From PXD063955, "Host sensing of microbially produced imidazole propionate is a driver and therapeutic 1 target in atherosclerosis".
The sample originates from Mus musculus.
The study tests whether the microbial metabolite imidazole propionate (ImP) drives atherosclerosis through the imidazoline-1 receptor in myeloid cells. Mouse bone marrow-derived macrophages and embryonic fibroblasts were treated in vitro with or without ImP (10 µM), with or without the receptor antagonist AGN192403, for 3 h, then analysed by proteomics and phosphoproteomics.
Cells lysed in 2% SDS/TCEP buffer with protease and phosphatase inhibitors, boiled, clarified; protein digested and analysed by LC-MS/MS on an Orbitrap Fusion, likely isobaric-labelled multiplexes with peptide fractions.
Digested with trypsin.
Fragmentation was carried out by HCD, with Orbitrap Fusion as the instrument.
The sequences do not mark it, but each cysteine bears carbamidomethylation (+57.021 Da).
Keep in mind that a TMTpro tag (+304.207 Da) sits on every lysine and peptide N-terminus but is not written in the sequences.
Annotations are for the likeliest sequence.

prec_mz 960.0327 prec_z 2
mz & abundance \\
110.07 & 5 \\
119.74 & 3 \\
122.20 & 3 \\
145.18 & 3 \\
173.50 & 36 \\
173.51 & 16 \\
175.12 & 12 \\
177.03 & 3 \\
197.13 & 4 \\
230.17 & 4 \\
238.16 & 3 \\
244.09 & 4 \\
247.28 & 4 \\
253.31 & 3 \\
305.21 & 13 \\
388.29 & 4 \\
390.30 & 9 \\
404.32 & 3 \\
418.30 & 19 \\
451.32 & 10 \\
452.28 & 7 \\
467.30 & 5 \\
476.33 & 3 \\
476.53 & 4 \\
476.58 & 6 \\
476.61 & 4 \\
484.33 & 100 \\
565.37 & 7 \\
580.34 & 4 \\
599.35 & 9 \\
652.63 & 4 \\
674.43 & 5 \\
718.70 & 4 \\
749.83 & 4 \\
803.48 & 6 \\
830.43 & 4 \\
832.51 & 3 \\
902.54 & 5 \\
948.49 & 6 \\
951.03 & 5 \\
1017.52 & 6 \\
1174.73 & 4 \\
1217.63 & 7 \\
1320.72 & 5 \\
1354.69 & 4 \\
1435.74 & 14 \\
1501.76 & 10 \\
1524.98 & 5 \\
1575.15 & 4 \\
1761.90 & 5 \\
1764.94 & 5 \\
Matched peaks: immonium H at 110.07 | y(1) at 175.12 | int. PV at 197.13 | whole tag at 305.21 | a(1) at 390.30 | b(1) at 418.30 | y(4)-NH3 at 467.30 | y(4) at 484.33 | b(2) at 565.37 | y(5) at 599.35 | a(3) at 674.43 | b(4) at 803.48 | b(5) at 902.54 | p-H2O^2+ at 951.03 | y(9) at 1017.52 | y(11) at 1217.63 | b(9) at 1320.72 | y(12) at 1354.69 | b(10) at 1435.74 | y(13) at 1501.76
Top candidate: IFHTVTTTDDPVIR
Probability: 99%
Elemental formula: C80[13C]7H140N20[15N]2O26 | Calculated monoisotopic mass: 1918.0485 Da | Precursor error: +1.2 ppm | Explained intensity: 59% | Cleavages seen: 8 of 13 | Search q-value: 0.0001 | Protein match: Eukaryotic translation initiation factor 3 subunit D (Eif3d, O70194) | Protein positions: 223-236 | Organism: Mus musculus | Stretches of unproven order: T6-D9, P11-I13